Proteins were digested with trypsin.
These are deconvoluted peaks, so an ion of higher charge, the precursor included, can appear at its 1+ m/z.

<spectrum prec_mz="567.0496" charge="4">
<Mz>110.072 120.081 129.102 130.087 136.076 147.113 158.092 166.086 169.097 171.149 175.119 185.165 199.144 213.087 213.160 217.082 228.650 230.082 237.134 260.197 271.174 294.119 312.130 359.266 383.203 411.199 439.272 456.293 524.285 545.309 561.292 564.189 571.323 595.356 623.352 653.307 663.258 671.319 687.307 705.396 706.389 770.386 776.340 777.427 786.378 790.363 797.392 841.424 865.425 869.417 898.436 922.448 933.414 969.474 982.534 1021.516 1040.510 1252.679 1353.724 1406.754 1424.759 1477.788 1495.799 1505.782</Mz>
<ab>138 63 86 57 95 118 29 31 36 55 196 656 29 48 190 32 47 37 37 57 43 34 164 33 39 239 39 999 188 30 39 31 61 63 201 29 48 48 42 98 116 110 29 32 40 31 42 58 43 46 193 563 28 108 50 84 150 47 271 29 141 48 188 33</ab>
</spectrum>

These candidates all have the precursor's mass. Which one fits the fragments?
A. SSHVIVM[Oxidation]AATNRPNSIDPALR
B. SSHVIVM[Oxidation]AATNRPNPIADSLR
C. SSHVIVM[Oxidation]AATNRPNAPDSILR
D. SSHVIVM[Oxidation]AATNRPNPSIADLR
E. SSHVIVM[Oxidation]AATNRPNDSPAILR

SSHVIVM[Oxidation]AATNRPNSIDPALR, candidate A.

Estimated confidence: 99%
Explained peaks: {"y1": 175.119, "y4": 456.293, "y4 2+": 228.650, "y5": 571.323, "y9": 982.534, "y11": 1252.679, "y12": 1353.724, "y13": 1424.759, "y14": 1495.799, "b3": 312.130, "b4": 411.199, "b5": 524.285, "b6": 623.352, "b7": 770.386, "b8": 841.424, "y1-NH3": 158.092, "y2-NH3": 271.174, "y13-H2O": 1406.754, "y14-H2O": 1477.788, "b3-H2O": 294.119, "b7-CH4SO": 706.389, "b8-CH4SO": 777.427, "a4": 383.203, "a6": 595.356, "PA internal": 169.097, "VI-CO internal": 185.165, "DP internal": 213.087, "VI internal": 213.160, "HV internal": 237.134, "imm. H": 110.072}